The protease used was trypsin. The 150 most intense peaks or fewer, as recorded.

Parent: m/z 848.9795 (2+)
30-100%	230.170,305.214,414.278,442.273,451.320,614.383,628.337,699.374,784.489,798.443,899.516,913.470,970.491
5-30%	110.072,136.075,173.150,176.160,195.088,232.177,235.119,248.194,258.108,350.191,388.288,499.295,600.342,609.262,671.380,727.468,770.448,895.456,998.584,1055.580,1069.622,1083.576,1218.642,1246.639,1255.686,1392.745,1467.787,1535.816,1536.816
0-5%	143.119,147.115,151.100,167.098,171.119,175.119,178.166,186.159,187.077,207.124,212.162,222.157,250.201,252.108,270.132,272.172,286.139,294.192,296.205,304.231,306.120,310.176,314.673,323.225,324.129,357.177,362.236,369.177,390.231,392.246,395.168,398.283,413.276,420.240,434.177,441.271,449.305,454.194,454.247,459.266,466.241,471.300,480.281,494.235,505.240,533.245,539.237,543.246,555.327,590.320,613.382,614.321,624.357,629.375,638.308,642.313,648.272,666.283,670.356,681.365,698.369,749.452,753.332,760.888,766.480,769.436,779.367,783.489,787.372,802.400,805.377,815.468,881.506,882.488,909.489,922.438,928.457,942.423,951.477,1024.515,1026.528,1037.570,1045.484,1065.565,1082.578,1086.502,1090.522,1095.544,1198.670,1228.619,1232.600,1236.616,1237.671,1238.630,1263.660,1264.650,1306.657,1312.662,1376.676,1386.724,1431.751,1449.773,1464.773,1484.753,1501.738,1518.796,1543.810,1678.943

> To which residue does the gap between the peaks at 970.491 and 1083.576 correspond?
The residue mass of leucine or isoleucine (L/I) is 113.084, which matches the gap of 113.085.

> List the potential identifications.
- (tmtpro)-HGEAVDGLYK(tmtpro), 99%

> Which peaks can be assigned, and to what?
  110.072 immonium H
  136.075 immonium Y
  258.108 GEA internal
  286.139 AVD internal
  305.214 tag ion
  357.177 GEAV internal
  414.278 a1
  442.273 b1
  451.320 y1
  471.300 a2
  499.295 b2
  600.342 a3
  614.383 y2
  628.337 b3
  671.380 a4
  681.365 b4-H2O
  699.374 b4
  727.468 y3
  766.480 y4-H2O
  770.448 a5
  784.489 y4
  798.443 b5
  881.506 y5-H2O
  882.488 y5-NH3
  895.456 b6-H2O
  899.516 y5
  913.470 b6
  970.491 b7
  998.584 y6
  1055.580 a8
  1065.565 b8-H2O
  1069.622 y7
  1083.576 b8
  1198.670 y8
  1218.642 a9
  1228.619 b9-H2O
  1237.671 y9-H2O
  1246.639 b9
  1255.686 y9

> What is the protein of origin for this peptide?
Dihydroorotate dehydrogenase (quinone), mitochondrial (DHODH, Q02127), residues 100 to 109.

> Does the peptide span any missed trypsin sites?
Count: 0.

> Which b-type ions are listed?
b1, b2, b3, b4, b5, b6, b7, b8 and b9.

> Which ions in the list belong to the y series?
y1, y2, y3, y4, y5, y6, y7, y8 and y9.